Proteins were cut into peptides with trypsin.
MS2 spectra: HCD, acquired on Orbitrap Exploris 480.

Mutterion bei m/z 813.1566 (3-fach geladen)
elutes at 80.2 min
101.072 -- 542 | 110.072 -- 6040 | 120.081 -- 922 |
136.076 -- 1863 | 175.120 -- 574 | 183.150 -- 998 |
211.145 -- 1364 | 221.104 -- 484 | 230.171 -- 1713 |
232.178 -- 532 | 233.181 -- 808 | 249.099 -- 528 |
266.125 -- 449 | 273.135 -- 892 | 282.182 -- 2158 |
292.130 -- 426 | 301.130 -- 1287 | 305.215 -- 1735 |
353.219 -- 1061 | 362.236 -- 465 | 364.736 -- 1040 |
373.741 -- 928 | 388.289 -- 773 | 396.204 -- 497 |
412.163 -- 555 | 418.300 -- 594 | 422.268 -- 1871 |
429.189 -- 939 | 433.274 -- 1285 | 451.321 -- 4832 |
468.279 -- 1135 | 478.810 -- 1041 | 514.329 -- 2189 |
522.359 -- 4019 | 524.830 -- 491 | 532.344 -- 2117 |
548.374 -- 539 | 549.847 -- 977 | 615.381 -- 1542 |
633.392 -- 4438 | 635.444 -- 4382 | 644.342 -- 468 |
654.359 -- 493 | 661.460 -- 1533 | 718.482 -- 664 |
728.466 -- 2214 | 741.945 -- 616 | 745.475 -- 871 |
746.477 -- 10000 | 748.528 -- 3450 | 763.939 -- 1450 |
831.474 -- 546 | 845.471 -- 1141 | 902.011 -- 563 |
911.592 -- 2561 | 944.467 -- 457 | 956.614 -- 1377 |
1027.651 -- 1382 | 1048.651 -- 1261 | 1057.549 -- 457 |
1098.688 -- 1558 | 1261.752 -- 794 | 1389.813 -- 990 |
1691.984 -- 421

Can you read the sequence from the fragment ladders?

Precursor m/z 813.1566, charge 3+, neutral mass 2436.448 Da.

y series, C-terminal residue first, counted from water plus a proton (19.018):
y1 451.321: +432.303 = K(+304.21)
y2 522.359: +71.038 = A
y3 635.444: +113.085 = L/I
y4 748.528: +113.084 = L/I
y5 911.592: +163.064 = Y
y6 1048.651: +137.059 = H
y? 1691.984: +643.333 = an open gap
The gap from the last y ion to the whole peptide (MH+) is 745.47, which corresponds to an open gap

b series, N-terminal residue first, counted from a proton (1.007):
b1 362.236: +361.229 = G with the terminal +304.21
b2 433.274: +71.038 = A
b3 532.344: +99.070 = V
b4 633.392: +101.048 = T
b5 746.477: +113.085 = L/I
b7 956.614: +210.137 = perhaps L/I + P (order unknown)
b8 1027.651: +71.037 = A
b9 1098.688: +71.037 = A
b10 1261.752: +163.064 = Y
b11 1389.813: +128.061 = Q

What the steps support is (+304.21)-GAVTL<210.137>AAYQHYLLAK(+304.21); they leave the rest open. Mass does not tell L from I, so L stands for either.

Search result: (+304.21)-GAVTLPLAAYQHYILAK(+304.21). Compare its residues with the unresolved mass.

210.137: PL, 210.137 by calculation
Whole peptide: calculated 2436.439 Da, measured 2436.448.

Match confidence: almost certain, 99%
Interpreted peaks:
* 451.321 = y1 +K(+304.21)
* 522.359 = y2 +A
* 635.444 = y3 +L
* 748.528 = y4 +I
* 911.592 = y5 +Y
* 1048.651 = y6 +H
* 524.830 = y6++
* 1691.984 = y12
* 362.236 = b1 +(+304.21)-G
* 433.274 = b2 +A
* 532.344 = b3 +V
* 633.392 = b4 +T
* 746.477 = b5 +L
* 956.614 = b7 +PL
* 1027.651 = b8 +A
* 1098.688 = b9 +A
* 1261.752 = b10 +Y
* 1389.813 = b11 +Q
* 763.939 = b12++ +H
* 845.471 = b13++ +Y
* 902.011 = b14++ +I
* 514.329 = b3-H2O
* 615.381 = b4-H2O
* 728.466 = b5-H2O
* 718.482 = a5
* 183.150 = int LP-CO
* 211.145 = int LP
* 266.125 = int QH
* 273.135 = int HY-CO
* 282.182 = int PLA
* 292.130 = int YQ
* 301.130 = int HY
* 353.219 = int PLAA
* 429.189 = int YQH
* 644.342 = int PLAAYQ
* 101.072 = Imm-Q
* 110.072 = Imm-H
* 136.076 = Imm-Y
* 305.215 = whole tag